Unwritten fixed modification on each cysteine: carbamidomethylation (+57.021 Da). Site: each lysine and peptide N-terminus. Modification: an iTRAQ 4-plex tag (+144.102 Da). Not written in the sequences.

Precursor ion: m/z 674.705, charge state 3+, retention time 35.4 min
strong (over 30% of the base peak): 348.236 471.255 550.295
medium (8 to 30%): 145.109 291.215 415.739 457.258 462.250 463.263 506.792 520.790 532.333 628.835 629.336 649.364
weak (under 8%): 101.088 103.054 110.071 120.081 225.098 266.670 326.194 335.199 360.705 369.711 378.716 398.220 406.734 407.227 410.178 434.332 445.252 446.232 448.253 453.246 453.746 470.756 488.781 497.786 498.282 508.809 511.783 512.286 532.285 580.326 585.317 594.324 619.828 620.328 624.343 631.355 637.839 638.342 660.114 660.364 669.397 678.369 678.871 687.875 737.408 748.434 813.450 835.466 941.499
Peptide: KDHSGQVFSVVSN[Deamidated]GK
Estimated confidence: very strong
Modified residues: deamidation on N13
Molecular formula: C80[13C]9H144N23[15N]3O27
Theoretical neutral mass: 2021.0907 Da
Matched intensity: 82%
Cleavages seen: 13 of 14
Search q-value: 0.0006
From protein: Thrombospondin-1 (THBS1, P07996)
Residues: 110-124
Precursor neutral mass: 2021.093 Da
Fragment matches: 348.236 y2, 471.255 b6²⁺, 550.295 y4, 629.336 b9-H2O²⁺ iso1, 463.263 y3, 532.333 b2, 649.364 y5, 628.835 b9-H2O²⁺, 462.250 b6-H2O²⁺, 520.790 b7²⁺, 291.215 y1, 145.109 whole tag, 678.871 b10-H2O²⁺ iso1, 407.227 b5²⁺, 532.285 y4-H2O, 120.081 Imm-F, 678.369 b10-H2O²⁺, 594.324 b8²⁺, 669.397 b3, 335.199 b3²⁺, 110.071 Imm-H, 638.342 b9²⁺ iso1, 398.220 b5-H2O²⁺, 445.252 y3-H2O, 748.434 y6, 835.466 y7, 511.783 b7-H2O²⁺, 410.178 HSGQ internal, 326.194 b3-H2O²⁺, 637.839 b9²⁺, 378.716 b4²⁺, 631.355 y5-H2O, 225.098 HS internal, 369.711 b4-H2O²⁺, 813.450 b5, 446.232 y3-NH3, 585.317 b8-H2O²⁺, 266.670 b2²⁺, 941.499 b6

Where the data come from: Sample from Homo sapiens. Recorded for this sample: material: brain vessel tissue; groups in itraq mix: control and three intracranial aneurysm subgroups (pooled). The sample was digested using trypsin. The spectra come from LTQ Orbitrap, and fragmentation was by HCD.